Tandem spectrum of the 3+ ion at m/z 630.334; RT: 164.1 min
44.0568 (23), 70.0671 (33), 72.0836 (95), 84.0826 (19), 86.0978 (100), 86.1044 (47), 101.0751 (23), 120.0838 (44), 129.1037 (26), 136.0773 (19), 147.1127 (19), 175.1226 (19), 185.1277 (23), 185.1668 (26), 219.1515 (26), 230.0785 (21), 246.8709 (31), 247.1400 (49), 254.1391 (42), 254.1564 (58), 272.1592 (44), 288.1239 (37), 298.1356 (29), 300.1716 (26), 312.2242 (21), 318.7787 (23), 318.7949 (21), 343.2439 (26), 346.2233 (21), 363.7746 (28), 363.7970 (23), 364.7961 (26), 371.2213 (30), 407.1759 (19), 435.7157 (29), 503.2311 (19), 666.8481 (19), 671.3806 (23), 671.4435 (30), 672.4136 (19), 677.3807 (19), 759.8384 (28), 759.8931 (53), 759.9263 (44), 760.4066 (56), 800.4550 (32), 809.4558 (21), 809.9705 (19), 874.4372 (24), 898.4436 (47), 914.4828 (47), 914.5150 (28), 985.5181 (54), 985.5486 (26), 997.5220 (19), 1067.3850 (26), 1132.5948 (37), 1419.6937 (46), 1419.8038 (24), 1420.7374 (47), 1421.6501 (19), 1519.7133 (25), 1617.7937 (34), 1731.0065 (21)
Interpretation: ASLVVSEAFANEGPTLKR (prob. 0.99)
Modifications: none; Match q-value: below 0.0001
Ion assignments: imm(L/I) 86.0978, imm(V) 72.0836, b3-18 254.1564, y14^2+ M+1 760.4066, y14^2+ 759.8931, y13 1419.6937, b3 272.1592, int. SEA 288.1239, y10 1132.5948, imm(P) 70.0671, y7 800.4550, b4 371.2213, y6 671.4435, y8 914.5150, y9 985.5486, y15^2+ 809.4558, int. LVV 312.2242, y16 1731.0065, y15^2+ M+1 809.9705, y1 175.1226, y12^2+ 666.8481, imm(K-17) 84.0826

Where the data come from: Experimental condition: organism: Lactobacillus reuteri; strain: ATCC 23272; material: cell pellet; time: 60 h growth; medium: MRS broth, anaerobic. Proteins were digested with trypsin. The data come from TripleTOF 5600.